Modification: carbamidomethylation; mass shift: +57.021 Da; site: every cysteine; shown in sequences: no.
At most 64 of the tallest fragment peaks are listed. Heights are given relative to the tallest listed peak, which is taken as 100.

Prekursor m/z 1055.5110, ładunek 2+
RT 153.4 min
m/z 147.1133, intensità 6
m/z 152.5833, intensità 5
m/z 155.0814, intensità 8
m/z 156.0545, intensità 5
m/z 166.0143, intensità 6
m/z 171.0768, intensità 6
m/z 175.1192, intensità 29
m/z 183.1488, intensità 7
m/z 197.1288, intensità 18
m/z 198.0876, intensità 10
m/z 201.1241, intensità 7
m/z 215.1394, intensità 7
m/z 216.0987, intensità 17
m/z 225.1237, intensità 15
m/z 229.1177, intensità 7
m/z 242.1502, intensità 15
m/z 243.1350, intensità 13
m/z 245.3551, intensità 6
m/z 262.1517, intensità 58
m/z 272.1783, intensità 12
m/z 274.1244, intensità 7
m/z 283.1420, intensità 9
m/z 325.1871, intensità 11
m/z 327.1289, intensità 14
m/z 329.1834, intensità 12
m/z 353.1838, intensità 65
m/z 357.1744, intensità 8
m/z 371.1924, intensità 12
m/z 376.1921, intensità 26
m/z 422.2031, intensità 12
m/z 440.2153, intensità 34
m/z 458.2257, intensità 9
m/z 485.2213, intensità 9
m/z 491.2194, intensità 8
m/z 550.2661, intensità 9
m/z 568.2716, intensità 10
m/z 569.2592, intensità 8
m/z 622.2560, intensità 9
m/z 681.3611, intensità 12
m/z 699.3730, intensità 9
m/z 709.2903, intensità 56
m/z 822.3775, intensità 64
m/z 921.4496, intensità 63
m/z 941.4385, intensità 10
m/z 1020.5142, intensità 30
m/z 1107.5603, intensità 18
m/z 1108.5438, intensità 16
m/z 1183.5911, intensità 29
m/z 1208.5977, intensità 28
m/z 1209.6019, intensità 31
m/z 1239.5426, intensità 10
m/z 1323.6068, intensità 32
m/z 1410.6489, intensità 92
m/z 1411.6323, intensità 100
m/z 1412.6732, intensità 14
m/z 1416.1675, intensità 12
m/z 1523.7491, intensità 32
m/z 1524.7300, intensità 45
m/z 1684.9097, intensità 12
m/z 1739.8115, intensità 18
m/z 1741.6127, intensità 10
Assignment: ELQSQISDTSVVLSMDNSR with an M+1 precursor (probable, 90%)
PTMs: none | Monoisotopic mass: 2108.0056 Da | Explained intensity: 65% | Cleavages seen: 17 of 18 | Neutral mass: 2109.007 Da (M+1 peak)
Peak labels:
175.1192  y1+
198.0876  QS-H2O internal
201.1241  IS internal
215.1394  a2+
216.0987  QS internal
225.1237  b2-H2O+
242.1502  LQ internal
243.1350  b2+
262.1517  y2+
329.1834  LQS internal
353.1838  b3-H2O+
371.1924  b3+
376.1921  y3+
440.2153  b4-H2O+
458.2257  b4+
491.2194  y4+
568.2716  b5-H2O+
569.2592  b5-NH3+
622.2560  y5+
681.3611  b6-H2O+
699.3730  b6+
709.2903  y6+
822.3775  y7+
921.4496  y8+
1020.5142  y9+
1107.5603  y10+
1208.5977  y11+
1209.6019  y11+ isotope
1323.6068  y12+
1410.6489  y13+
1523.7491  y14+

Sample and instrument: The sample comes from Homo sapiens. Sample details: material: colon mucosa biopsy; clinical group: rheumatoid arthritis, gastrointestinal healthy; method: label-free LC-MS/MS, Q Exactive Plus, positive DDA. Fragmentation = HCD.